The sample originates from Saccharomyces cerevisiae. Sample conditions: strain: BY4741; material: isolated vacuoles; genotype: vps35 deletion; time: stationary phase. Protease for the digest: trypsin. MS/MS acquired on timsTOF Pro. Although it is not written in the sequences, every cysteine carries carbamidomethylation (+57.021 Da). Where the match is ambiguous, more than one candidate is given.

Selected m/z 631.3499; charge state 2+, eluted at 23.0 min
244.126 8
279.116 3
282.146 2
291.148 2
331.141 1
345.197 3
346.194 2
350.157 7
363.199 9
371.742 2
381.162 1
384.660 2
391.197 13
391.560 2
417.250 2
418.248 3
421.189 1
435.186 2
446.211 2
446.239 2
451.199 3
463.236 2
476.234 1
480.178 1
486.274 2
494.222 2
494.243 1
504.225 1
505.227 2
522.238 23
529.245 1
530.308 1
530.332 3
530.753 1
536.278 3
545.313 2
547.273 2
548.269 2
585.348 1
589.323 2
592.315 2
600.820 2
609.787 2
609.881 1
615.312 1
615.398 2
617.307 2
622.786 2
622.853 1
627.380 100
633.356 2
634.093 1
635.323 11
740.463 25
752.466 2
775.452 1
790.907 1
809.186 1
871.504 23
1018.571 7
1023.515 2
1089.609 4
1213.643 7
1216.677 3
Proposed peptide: TAAFMIPIIER [99%]
PTMs: none
Precursor error: -3.8 ppm
Intensity explained: 73%
Bonds covered: 7 of 10
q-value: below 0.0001
Protein match: ATP-dependent RNA helicase DRS1 (DRS1, P32892)
Position in protein: 282-292
Fragment matches: 627.38 is y5, 740.46 is y6, 871.50 is y7, 522.24 is b5, 391.20 is b4, 635.32 is b6, 363.20 is a4, 244.13 is b3, 1018.57 is y8, 1089.61 is y9, 279.12 is internal-FM, 530.33 is y4, 463.24 is internal-AFMI, 417.25 is y3, 545.31 is y9^2, 617.31 is b6-H2O, 504.23 is b5-H2O, 494.24 is a5, 421.19 is internal-AAFM